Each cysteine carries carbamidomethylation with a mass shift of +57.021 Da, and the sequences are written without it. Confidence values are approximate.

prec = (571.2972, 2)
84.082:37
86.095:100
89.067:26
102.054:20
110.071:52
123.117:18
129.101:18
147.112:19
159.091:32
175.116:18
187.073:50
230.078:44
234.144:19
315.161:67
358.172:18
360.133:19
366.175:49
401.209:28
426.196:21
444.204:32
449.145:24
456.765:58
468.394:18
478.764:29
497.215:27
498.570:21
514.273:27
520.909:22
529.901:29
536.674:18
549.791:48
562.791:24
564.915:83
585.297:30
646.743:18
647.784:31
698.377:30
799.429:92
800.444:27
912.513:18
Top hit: (carb)-ADLTLDHVSK, likely
Assignments: 147.11 -> y1 | 234.14 -> y2 | 585.30 -> y5 | 698.38 -> y6 | 799.43 -> y7 | 912.51 -> y8 | 514.27 -> y9++ | 230.08 -> b2 | 444.20 -> b4 | 129.10 -> y1-H2O | 426.20 -> b4-H2O | 366.18 -> internal LDH | 84.08 -> K-NH3 immonium | 86.10 -> L/I immonium | 110.07 -> H immonium

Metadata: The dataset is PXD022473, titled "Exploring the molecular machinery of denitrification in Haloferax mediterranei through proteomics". The sample was taken from Haloferax mediterranei ATCC 33500. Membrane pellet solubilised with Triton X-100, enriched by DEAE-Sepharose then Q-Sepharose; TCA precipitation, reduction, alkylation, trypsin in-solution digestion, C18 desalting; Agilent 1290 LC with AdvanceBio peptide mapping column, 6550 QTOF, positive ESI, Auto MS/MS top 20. Sample details: strain: R-4 (ATCC 33500); material: membrane fraction (detergent micelles); genotype: wild type; treatment: anaerobic with 50 mM nitrate (denitrifying); time: 6 days anaerobic incubation; medium: 20% salt water with 0.5% yeast extract; extract: Triton X-100 solubilised membrane proteins; method: reversed-phase peptide LC, positive ESI QTOF, Auto MS/MS. The proteins had been digested by trypsin. Note that fragmentation was by CID.